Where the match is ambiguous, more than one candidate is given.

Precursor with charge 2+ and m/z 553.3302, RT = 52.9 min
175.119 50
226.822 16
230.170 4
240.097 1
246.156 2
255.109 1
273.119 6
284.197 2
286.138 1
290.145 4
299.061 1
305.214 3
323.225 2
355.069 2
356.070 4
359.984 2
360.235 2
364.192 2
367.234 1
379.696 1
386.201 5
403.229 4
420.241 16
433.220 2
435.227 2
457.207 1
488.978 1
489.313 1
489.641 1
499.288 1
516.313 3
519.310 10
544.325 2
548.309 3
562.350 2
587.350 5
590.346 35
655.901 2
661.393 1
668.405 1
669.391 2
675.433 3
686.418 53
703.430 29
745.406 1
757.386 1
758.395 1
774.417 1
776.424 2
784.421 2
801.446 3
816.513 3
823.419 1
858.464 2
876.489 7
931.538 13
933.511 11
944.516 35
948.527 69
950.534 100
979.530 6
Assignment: [+304.2071]-DVAIIDR (prob. 99%)
Modifications: a TMTpro tag on the N-terminus
Intensity explained: 46%
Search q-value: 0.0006
Assigned peaks: y1 175.119; y2 290.145; y3 403.229; y4 516.313; y5 587.350; y6 686.418; b1 420.241; b2 519.310; b3 590.346; b4 703.430; b5 816.513; b6 931.538; y2-NH3 273.119; y3-NH3 386.201; y4-NH3 499.288; y6-H2O 668.405; y6-NH3 669.391; a3 562.350; a4 675.433; parent-H2O^2 544.325; VAI internal 284.197; intact tag 305.214

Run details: Cleavage enzyme: trypsin. Acquisition instrument: Orbitrap Fusion Lumos.